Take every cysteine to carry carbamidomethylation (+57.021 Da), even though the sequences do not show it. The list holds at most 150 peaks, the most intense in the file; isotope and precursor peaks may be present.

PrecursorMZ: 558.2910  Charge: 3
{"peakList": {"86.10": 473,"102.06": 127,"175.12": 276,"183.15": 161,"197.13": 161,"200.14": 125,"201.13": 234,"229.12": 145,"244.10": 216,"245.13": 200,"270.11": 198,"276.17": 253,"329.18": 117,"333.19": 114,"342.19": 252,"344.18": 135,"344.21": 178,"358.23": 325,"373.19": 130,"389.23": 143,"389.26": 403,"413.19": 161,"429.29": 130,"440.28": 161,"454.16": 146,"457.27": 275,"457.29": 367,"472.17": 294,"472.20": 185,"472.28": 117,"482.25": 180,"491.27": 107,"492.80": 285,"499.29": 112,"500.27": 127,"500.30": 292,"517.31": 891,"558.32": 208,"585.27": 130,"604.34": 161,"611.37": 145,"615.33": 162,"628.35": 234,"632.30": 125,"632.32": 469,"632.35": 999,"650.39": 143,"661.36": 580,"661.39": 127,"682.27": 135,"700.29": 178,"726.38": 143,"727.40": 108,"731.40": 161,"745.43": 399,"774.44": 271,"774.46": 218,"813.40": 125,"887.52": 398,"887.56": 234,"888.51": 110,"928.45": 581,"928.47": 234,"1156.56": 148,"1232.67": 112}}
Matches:
- VPFLPGDSDLDQLTR [0.99]
Mods: none
Formula: C74H117N19O25
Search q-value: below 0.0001
Organism: Homo sapiens
Precursor neutral mass: 1671.851 Da
Order taken from the database: V1-P2, F3-L4, P5-G6, S8-D9
Interpreted peaks: 86.10: imm L/I | 175.12: y1 | 197.13: b2 | 276.17: y2 | 389.26: y3 | 429.29: a4 | 457.29: b4 | 472.17: internal PGDSD | 517.31: y4 | 611.37: b6 | 632.35: y5 | 726.38: b7 | 727.40: y6-H2O | 745.43: y6 | 928.45: b9 | 1156.56: b11

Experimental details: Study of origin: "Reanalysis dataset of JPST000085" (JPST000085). This one is from Homo sapiens. Sample details: strain: 585A1 induced pluripotent stem cell line; material: cells. The protease here was trypsin. Acquisition was done on TripleTOF 5600.